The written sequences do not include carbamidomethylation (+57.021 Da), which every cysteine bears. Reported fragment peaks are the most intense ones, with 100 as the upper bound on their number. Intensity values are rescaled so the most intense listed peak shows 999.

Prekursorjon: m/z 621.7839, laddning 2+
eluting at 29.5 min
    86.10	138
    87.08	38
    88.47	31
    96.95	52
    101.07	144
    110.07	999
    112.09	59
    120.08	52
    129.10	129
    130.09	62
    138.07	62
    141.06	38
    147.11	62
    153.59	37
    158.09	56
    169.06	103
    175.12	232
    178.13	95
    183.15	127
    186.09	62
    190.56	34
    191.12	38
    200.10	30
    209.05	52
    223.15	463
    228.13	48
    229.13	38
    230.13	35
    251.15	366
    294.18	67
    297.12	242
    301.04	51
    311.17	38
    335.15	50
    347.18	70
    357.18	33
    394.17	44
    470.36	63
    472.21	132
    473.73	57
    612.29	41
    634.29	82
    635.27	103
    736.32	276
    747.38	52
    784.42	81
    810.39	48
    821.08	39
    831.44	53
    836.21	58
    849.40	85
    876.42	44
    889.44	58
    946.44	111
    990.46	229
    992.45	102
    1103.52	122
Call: (-17.03)-QGQPLTYHCR, probability 99%
Mods: cyclisation to pyroglutamate on the N-terminus; Matched intensity: 46%; Bond coverage: 8 of 9; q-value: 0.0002; Organism: Nitrospira moscoviensis; Measured neutral mass: 1241.553 Da; Order taken from the database: Q1-G2
Peak labels: imm. L/I 86.10, imm. Q 101.07, imm. H 110.07, imm. R-NH3 112.09, a2 141.06, y1-NH3 158.09, b2 169.06, y1 175.12, internal GQ 186.09, b3 297.12, y2 335.15, b4 394.17, y3 472.21, y7^2 473.73, y4 635.27, y5 736.32, y6 849.40
Likely interfering peptide: HLNELMEQAR, charge 2, m/z 620.81; its peaks: b2 251.15, y5 634.29, y6 747.38, y7 876.42, y8 990.46

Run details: The specimen is from Nitrospira moscoviensis. Experimental condition: run type: fraction series; strain: M-1; genome: NZ_CP011801.1; material: cells; medium: NOB mineral salts medium with nitrite; setting: membrane bioreactor, steady state; extract: soluble protein fraction, high pH reversed-phase fractionated; fraction: high pH fraction 3. Protease used: trypsin. Spectra from Q Exactive.